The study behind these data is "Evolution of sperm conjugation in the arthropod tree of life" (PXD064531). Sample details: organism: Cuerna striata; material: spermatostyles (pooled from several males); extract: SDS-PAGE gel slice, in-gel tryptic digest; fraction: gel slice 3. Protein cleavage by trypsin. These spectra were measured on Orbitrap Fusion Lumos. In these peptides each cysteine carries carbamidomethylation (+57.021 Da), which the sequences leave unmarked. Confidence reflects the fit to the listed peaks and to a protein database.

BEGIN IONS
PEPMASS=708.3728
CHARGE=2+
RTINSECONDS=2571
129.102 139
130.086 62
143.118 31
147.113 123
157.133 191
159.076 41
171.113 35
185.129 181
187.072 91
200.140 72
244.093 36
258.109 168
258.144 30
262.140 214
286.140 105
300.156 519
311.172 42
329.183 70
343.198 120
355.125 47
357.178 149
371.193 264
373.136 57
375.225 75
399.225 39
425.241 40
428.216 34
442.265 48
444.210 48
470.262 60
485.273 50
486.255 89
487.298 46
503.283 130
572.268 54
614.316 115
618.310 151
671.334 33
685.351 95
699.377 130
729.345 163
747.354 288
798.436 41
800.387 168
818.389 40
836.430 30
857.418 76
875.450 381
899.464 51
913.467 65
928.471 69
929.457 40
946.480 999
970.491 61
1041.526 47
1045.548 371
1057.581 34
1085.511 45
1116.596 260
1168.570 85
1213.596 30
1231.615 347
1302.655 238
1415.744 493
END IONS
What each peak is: none made
Sequence: unknown
Observed mass: 1414.731 Da